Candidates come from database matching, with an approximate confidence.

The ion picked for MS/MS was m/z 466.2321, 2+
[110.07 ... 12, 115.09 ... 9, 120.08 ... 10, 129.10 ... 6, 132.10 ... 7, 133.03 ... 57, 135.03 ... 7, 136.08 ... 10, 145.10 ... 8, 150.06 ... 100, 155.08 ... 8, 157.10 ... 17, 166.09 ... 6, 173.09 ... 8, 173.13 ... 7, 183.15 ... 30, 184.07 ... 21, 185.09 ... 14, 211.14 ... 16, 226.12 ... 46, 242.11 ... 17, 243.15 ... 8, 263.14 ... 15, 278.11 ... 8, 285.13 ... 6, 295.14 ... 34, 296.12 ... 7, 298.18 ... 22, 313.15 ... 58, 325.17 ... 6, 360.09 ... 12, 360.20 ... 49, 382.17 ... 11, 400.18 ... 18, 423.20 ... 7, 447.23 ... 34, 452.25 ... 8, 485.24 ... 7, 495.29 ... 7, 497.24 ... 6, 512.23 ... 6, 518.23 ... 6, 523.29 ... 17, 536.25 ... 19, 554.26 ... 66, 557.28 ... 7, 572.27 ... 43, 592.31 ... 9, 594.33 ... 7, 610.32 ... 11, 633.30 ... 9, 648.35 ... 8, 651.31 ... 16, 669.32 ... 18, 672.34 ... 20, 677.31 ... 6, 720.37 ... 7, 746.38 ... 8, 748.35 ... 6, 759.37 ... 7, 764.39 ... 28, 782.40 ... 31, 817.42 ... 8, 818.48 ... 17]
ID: ATSPQSPLM, 0.99
Modified residues: none; Molecular formula: C39H66N10O14S; Monoisotopic mass: 930.4481 Da; Error: +1.7 ppm; Intensity explained: 67%; Cleavages seen: 6 of 8; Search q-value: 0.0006; Source protein: HMG box-containing protein 1 (HBP1, O60381); Position in protein: 118-126; Protein's organism: Homo sapiens; Neutral mass: 930.450 Da
Matched peaks:
150.06	y1
554.26	b6-H2O
313.15	internal SPQ
360.20	y3
226.12	internal PQ
572.27	b6
295.14	internal SPQ-H2O
447.23	y4
782.40	b8
183.15	internal PL-CO
764.39	b8-H2O
298.18	internal SPL
672.34	y6
400.18	internal SPQS
669.32	b7
157.10	internal SP-CO
242.11	b3-H2O
523.29	internal PQSPL
211.14	internal PL
651.31	b7-H2O
263.14	y2
185.09	internal SP
173.09	b2
145.10	a2
155.08	b2-H2O
759.37	y7
485.24	b5
557.28	y5-H2O

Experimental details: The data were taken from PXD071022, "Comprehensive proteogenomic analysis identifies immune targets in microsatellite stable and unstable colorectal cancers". The biological source of the sample is Homo sapiens. The peptides under study were measured in the absence of a protease digestion step. Analysis was carried out on Orbitrap Ascend.